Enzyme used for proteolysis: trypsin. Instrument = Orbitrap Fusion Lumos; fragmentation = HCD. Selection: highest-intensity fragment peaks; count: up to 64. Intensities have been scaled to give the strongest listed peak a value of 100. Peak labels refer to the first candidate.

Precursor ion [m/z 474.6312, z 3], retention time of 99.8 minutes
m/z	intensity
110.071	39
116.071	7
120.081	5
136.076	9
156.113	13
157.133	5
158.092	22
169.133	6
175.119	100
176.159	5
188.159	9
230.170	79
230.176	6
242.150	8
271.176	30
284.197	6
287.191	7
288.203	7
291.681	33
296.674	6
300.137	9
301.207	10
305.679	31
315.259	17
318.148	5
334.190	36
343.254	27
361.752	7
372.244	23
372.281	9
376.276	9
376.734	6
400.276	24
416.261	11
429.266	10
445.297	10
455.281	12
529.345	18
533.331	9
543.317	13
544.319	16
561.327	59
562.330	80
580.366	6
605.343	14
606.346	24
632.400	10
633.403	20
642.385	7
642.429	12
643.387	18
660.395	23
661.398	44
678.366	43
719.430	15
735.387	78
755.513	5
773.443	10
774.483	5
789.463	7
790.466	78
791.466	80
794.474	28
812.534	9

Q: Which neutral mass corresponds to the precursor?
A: Result 1420.872 Da; calc: (m/z − 1.00728) × 3.

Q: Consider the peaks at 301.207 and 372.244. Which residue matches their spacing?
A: Peak-to-peak difference 71.037; matches alanine (A), residue mass 71.037.

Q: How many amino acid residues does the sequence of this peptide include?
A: Length: 12 residues.

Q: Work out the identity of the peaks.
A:
175.119 → y1 +R
288.203 → y2 +L
416.261 → y4 +GA
529.345 → y5 +L
642.429 → y6 +L
755.513 → y7 +L
812.534 → y8 +G
301.207 → b1 +[TMT6plex]-A
372.244 → b2 +A
305.679 → b4++ +TH
334.190 → b5++ +G
158.092 → y1-NH3
271.176 → y2-NH3
455.281 → b3-H2O
296.674 → b4-H2O++
445.297 → a3
242.150 → int(LGA)
284.197 → int(GLL)
110.071 → Imm-H
230.170 → whole tag

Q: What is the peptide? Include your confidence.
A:
1) [TMT6plex]-AATHGLLLGALR [very high, 99%]

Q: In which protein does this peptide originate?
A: RUS family member 1 (RUSF1, A0A4X1T4U2), residues 381 to 392 (shared; other genes: 2).

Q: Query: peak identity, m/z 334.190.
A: The signal at m/z 334.190 is annotated b5++: the first 5 residues (AATHG), charge 2+.